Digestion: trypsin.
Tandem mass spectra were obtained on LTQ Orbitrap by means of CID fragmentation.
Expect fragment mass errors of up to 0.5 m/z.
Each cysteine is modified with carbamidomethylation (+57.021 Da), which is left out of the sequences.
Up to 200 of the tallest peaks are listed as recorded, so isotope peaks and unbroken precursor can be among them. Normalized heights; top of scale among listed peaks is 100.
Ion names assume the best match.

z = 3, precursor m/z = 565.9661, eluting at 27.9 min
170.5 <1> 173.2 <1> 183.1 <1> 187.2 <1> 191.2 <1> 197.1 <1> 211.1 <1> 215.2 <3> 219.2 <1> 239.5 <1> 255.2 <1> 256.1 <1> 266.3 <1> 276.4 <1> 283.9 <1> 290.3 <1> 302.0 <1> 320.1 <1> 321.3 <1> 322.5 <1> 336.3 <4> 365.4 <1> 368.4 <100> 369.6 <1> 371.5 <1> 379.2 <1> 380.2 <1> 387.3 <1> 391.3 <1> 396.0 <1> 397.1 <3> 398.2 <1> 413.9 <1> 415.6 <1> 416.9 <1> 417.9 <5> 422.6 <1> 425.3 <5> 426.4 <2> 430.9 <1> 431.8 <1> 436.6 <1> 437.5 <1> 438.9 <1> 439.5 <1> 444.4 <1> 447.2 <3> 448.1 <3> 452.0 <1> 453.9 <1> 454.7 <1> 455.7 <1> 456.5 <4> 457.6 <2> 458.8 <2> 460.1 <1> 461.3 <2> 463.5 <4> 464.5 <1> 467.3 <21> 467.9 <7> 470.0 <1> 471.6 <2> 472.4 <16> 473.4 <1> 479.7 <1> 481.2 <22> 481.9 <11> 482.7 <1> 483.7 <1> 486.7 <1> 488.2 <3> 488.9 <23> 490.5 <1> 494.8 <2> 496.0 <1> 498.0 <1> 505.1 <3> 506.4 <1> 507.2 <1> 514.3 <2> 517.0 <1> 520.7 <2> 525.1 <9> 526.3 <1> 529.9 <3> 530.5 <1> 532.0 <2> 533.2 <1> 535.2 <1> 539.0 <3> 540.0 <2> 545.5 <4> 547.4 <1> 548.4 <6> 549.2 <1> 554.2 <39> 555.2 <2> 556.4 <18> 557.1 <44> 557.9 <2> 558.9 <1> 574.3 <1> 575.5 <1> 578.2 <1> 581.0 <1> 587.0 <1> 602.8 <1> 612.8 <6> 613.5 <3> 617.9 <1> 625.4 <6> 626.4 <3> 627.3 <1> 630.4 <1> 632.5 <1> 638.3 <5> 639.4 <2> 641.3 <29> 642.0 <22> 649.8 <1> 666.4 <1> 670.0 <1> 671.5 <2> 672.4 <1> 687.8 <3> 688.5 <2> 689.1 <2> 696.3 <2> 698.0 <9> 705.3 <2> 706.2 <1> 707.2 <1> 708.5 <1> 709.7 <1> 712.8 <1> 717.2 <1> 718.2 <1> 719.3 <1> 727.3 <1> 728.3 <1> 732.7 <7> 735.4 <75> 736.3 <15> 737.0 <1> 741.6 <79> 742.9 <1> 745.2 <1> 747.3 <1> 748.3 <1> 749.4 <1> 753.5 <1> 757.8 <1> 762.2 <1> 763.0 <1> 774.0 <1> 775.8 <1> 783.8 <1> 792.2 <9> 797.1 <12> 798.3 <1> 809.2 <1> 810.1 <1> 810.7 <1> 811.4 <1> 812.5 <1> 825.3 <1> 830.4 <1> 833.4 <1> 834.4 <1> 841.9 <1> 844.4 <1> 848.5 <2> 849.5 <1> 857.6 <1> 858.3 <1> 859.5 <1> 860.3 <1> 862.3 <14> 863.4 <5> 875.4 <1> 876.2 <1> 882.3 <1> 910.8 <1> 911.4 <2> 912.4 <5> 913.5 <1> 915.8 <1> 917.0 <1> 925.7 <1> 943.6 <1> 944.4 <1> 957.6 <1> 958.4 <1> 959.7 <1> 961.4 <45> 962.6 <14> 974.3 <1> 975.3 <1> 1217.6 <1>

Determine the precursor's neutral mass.
Evaluating 3 × (m/z − 1.00728) gives 1694.876 Da.

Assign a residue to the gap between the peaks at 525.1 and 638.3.
A gap of 113.2 fits leucine or isoleucine (L/I), residue mass 113.1.

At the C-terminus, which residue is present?
Lysine, K.

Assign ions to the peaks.
525.1  y4
638.3  y5 +I
735.4  y6 +P
417.9  y7^2 +V
481.9  y8^2 +K
612.8  y10^2 +FD
641.3  y11^2 +G
698.0  y12^2 +L
741.6  y13^2 +S
494.8  y13^3
792.2  y14^2 +T
215.2  b2 +LT
862.3  b8
961.4  b9 +V
481.2  b9^2
529.9  b10^2 +P
397.1  b4-H2O
472.4  b5 or b9-H2O^2
488.9  y13-H2O^3 or y13-NH3^3
398.2  b4-H2O iso1
526.3  y4 iso1
639.4  y5 iso1
736.3  y6 iso1
863.4  b8 iso1

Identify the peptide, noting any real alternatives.
LTSLGFDKVPICM(ox)AK
Estimated probability: 99%

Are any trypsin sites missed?
Missed after K8; count 1.

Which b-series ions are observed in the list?
b2, b8, b9 and b10.

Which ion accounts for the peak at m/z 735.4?
The ion observed at m/z 735.4 is y6. It represents the last 6 residues (PICMAK), charge 1+.